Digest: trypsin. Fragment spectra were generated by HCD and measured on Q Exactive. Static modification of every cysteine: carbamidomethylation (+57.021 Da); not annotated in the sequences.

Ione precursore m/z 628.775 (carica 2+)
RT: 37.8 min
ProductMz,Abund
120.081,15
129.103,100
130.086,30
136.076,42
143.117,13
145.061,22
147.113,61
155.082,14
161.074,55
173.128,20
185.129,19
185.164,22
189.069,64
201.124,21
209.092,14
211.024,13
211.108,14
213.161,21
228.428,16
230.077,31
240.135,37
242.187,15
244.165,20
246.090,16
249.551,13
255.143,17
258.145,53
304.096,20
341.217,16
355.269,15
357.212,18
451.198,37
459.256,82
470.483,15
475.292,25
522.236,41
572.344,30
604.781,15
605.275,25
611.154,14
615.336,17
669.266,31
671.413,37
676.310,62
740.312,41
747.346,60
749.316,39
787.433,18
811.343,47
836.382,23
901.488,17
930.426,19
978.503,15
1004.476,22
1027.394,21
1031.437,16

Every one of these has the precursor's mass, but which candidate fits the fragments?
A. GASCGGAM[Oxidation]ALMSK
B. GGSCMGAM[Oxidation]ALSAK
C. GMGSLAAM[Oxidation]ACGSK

Answer: C
Compare the matched b and y ions: 1 for A, 1 for B and 8 for C.

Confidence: 99%
Peaks accounted for:
m/z 129.103: y1-H2O
m/z 189.069: b2
m/z 676.310: y7-CH4SO
m/z 147.113: y1
m/z 747.346: y8-CH4SO
m/z 161.074: a2
m/z 258.145: int. GSL
m/z 811.343: y8
m/z 740.312: y7
m/z 522.236: y5
m/z 240.135: int. GSL-H2O
m/z 451.198: y4
m/z 669.266: y6
m/z 130.086: y1-NH3
m/z 605.275: y6-CH4SO
m/z 246.090: b3